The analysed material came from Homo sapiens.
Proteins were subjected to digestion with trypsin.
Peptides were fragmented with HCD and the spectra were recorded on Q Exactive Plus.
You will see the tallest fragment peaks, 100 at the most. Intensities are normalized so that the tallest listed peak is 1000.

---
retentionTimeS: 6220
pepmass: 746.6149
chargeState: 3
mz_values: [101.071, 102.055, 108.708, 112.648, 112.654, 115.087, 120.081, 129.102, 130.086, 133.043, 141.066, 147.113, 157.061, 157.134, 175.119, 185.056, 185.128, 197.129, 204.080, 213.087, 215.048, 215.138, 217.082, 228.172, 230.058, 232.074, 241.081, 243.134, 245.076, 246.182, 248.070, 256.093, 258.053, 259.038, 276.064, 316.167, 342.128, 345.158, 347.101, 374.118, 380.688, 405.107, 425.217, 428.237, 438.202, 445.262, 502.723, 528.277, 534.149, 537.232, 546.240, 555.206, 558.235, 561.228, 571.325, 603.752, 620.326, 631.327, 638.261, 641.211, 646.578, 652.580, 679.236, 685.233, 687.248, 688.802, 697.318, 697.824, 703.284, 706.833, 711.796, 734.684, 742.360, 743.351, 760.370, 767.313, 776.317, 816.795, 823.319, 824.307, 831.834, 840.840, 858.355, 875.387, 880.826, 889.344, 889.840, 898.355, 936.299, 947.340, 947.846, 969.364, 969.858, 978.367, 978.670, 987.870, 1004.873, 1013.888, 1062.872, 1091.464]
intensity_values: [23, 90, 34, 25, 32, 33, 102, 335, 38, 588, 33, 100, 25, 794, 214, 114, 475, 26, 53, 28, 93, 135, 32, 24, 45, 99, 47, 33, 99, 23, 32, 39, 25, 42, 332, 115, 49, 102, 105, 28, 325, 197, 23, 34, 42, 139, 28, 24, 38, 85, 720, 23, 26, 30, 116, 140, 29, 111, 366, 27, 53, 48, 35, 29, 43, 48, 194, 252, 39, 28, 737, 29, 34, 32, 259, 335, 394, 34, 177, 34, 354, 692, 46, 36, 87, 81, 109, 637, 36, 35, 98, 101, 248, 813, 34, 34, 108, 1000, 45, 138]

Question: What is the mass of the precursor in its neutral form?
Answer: The value is 2236.823 Da, the product of (m/z − 1.00728) and 3.

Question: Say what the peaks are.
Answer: y1 +R 175.119 | y4 +GGR 445.262 | y6 +GE 631.327 | y6 2+ 316.167 | y7 +E 760.370 | y7 2+ 380.688 | y8 +D 875.387 | y8 2+ 438.202 | y9 2+ +E 502.723 | y10 +S 1091.464 | y10 2+ 546.240 | y11 2+ +D 603.752 | y12 2+ +S(ph) 687.248 | y16 2+ 947.340 | y18 2+ +AC(cam) 1062.872 | b2 +IA 185.128 | b3 +C(cam) 345.158 | y4-NH3 428.237 | y7-H2O 742.360 | y7-NH3 743.351 | y10-H2O 2+ 537.232 | y12-H3PO4 2+ 638.261 | y13-H3PO4 2+ 711.796 | y14-H3PO4 2+ 776.317 | y14-NH3 2+ 816.795 | y15-H3PO4 2+ 840.840 | y15-H2O 2+ 880.826 | y16-H3PO4 2+ 898.355 | y17-H3PO4 2+ 978.367 | y18-H3PO4 2+ 1013.888 | a2 157.134 | internal AC(cam)-CO 204.080 | internal SE 217.082 | internal AC(cam) 232.074 | internal DE 245.076 | internal C(cam)D-CO 248.070 | internal C(cam)D 276.064 | internal AC(cam)D 347.101 | internal DEE 374.118 | internal C(cam)DE 405.107 | internal C(cam)DEE 534.149 | immonium E 102.055 | immonium F 120.081 | immonium C(cam) 133.043

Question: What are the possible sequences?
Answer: IAC(cam)DEEFS(ph)DSEDEGEGGRR
Confidence: very high

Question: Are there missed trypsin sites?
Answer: 1 found, after R18.

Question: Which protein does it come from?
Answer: Histone deacetylase 2 (HDAC2, Q92769), residues 415 to 433.

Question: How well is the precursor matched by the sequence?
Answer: With a calculated m/z of 746.6145, the error comes to +0.6 ppm.

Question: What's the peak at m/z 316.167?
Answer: m/z 316.167 is y6 2+: the last 6 residues (GEGGRR), charge 2+.